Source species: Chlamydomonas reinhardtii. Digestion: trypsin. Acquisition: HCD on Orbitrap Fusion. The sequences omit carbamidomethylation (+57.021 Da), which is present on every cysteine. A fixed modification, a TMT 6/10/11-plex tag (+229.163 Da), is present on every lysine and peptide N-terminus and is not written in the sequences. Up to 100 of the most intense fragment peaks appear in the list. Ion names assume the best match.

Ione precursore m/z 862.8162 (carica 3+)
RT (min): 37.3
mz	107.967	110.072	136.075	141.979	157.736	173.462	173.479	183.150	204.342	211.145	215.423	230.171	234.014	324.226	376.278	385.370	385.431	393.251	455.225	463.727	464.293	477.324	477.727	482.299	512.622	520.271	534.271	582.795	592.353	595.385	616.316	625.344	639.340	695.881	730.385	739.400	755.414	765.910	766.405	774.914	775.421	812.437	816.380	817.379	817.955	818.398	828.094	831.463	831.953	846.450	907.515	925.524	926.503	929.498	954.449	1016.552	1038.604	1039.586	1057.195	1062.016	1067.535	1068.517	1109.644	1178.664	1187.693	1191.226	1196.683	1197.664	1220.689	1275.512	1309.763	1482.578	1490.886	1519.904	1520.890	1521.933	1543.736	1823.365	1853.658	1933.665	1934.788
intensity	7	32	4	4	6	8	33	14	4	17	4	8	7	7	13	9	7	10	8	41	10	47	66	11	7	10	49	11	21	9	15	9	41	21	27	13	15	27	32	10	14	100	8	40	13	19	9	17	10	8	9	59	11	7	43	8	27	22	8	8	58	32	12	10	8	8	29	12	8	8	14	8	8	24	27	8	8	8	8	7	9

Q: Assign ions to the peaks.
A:
110.072,imm(H)
136.075,imm(Y)
183.150,int(LP-CO)
211.145,int(LP)
230.171,intact tag
376.278,y1
477.324,y2
477.727,b7 2+
482.299,int(PLLSA)
534.271,b8 2+
582.795,b9 2+
592.353,y3
595.385,int(PLLSAL)
616.316,b4
639.340,b10 2+
695.881,b11 2+
730.385,b12-H2O 2+
739.400,b12 2+
755.414,y4
765.910,b13-H2O 2+
766.405,b13-NH3 2+
774.914,b13 2+
775.421,b13 2+ isotope
812.437,y5
831.463,b14 2+
907.515,y6-H2O
925.524,y6
954.449,b7
1038.604,y7
1067.535,b8
1109.644,y8
1178.664,y9-H2O
1196.683,y9
1309.763,y10
1519.904,y12

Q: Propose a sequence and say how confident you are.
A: VDGDNSHLPLLSALLGYDTK
Estimated probability: 0.99
Other contenders: none found

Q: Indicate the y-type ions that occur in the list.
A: y1, y2, y3, y4, y5, y6, y7, y8, y9, y10 and y12.

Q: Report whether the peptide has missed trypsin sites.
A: None.

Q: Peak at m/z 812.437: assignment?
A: m/z 812.437 is y5: the last 5 residues (GYDTK), charge 1+.